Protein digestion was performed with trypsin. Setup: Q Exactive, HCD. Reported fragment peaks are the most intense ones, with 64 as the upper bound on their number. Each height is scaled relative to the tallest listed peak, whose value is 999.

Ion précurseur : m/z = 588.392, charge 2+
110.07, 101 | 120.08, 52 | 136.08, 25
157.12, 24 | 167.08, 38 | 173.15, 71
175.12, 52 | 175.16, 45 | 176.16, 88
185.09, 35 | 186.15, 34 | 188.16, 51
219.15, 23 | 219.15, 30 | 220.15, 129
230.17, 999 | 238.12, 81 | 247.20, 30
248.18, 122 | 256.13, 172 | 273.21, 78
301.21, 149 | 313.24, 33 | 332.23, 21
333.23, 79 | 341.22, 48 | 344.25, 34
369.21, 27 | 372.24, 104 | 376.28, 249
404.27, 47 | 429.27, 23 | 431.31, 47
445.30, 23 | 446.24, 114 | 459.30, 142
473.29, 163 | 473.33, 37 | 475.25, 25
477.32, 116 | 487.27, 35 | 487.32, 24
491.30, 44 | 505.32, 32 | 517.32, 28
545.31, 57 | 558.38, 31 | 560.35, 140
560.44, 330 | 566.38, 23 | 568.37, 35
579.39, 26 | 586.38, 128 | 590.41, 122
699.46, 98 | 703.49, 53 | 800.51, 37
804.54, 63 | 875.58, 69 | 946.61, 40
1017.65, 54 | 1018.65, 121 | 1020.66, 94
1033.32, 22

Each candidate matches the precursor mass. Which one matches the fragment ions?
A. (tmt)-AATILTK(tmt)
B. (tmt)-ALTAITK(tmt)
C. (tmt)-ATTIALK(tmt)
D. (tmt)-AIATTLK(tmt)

Final answer: A, (tmt)-AATILTK(tmt). Matched b and y ions by option: 12 for A, 8 for B, 4 for C and 6 for D.

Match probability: 0.99
Explained peaks: [(230.17, "whole tag"), (376.28, "y_1"), (473.29, "b_3"), (301.21, "b_1"), (586.38, "b_4"), (590.41, "y_3"), (477.32, "y_2"), (372.24, "b_2"), (699.46, "b_5"), (273.21, "a_1"), (875.58, "y_6"), (804.54, "y_5"), (703.49, "y_4"), (800.51, "b_6"), (568.37, "b_4-18"), (344.25, "a_2"), (558.38, "a_4"), (579.39, "precursor-18^2"), (445.30, "a_3")]